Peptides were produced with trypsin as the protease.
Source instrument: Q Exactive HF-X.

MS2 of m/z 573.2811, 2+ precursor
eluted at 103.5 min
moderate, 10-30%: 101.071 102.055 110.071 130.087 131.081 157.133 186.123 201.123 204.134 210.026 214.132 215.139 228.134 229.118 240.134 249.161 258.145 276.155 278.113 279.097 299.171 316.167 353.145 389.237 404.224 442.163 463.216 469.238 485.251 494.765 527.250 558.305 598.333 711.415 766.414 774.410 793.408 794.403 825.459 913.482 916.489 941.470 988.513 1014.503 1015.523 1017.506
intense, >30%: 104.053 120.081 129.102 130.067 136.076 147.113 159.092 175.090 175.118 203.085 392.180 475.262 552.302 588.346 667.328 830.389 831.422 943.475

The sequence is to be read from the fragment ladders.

For the precursor at m/z 573.2811 in charge state 2+, the neutral mass is 1144.548 Da.

y fragments, read from the C-terminus, starting with one water and one proton (19.018):
y1 147.113: +128.095 = K
y2 276.155: +129.042 = E
y3 389.237: +113.082 = L/I
y4 552.302: +163.065 = Y
y5 667.328: +115.026 = D
y6 830.389: +163.061 = Y
y7 943.475: +113.086 = L/I
y8 1014.503: +71.028 = A
The last y ion falls 131.05 short of MH+, which corresponds to M

From a start of one proton (1.007), the b ions read from the N-terminal end:
b2 203.085: +202.078 = a gap, perhaps A + M, or D + S, or T + T
b3 316.167: +113.082 = L/I

The peptide comes out as MALYDYLEK, calculated mass 1144.547 Da. These steps cannot tell L from I.

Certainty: near certain, 99%
Peaks accounted for: y1 = 147.113, y2 = 276.155, y3 = 389.237, y4 = 552.302, y5 = 667.328, y6 = 830.389, y7 = 943.475, y8 = 1014.503, b2 = 203.085, b3 = 316.167, y1-18 = 129.102, y1-17 = 130.087, y2-18 = 258.145, a2 = 175.090, internal-LYD = 392.180, internal-YDY = 442.163, internal-ALYD = 463.216, imm(E) = 102.055, imm(M) = 104.053, imm(Y) = 136.076